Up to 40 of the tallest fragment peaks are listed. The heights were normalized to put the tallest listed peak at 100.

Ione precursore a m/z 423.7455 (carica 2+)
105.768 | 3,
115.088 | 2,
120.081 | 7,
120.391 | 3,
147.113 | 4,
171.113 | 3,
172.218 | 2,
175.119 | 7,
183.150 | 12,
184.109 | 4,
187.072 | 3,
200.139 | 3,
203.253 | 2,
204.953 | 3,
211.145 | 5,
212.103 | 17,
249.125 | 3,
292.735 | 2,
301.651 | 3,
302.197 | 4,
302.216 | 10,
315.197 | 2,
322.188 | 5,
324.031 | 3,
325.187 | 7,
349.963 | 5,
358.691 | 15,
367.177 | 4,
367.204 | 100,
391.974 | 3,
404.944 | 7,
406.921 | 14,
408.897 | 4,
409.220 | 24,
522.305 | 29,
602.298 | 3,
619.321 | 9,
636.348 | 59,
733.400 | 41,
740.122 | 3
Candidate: LPNLSFR (prob. 99%)
Monoisotopic mass: 845.4759 Da; Error: +0.6 ppm; Bonds covered: 6 of 6; Observed mass: 845.476 Da
Interpreted peaks:
175.12 y1 +R
322.19 y2 +F
409.22 y3 +S
522.31 y4 +L
636.35 y5 +N
733.40 y6 +P
367.20 y6^2+
211.15 b2 +LP
325.19 b3 +N
619.32 y5-NH3
358.69 y6-NH3^2+
183.15 a2
184.11 PN-CO internal
212.10 PN internal
120.08 imm. F

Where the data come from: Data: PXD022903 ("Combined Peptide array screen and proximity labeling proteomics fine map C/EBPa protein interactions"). Material from Homo sapiens was analysed. Recorded for this sample: strain: NB4; material: cells; genotype: BirA* ligase only (control); extract: neutravidin pulldown of biotinylated proteins; method: BioID, label-free DDA, Q Exactive HF-X. Protease for the digest: trypsin. Fragmentation mode: HCD.